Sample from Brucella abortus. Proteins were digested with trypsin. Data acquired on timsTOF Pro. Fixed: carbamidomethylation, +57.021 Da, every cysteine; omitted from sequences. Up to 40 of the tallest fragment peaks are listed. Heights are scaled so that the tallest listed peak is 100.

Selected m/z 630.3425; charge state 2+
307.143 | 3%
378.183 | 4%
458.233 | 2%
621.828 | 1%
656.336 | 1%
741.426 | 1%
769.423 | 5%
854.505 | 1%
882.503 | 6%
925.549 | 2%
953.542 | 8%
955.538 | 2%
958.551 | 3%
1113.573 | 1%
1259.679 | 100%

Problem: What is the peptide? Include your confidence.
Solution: {"VSDRPTLIACK": "99%"}

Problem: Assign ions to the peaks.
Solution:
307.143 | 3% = y2
378.183 | 4% = y3
458.233 | 2% = b4
621.828 | 1% = p-NH3++
656.336 | 1% = b6
741.426 | 1% = a7
769.423 | 5% = b7
854.505 | 1% = a8
882.503 | 6% = b8
925.549 | 2% = a9
953.542 | 8% = b9
955.538 | 2% = unassigned
958.551 | 3% = y8
1113.573 | 1% = b10
1259.679 | 100% = p

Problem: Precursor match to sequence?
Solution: Error in ppm: +0.1 (calculated m/z 630.3425).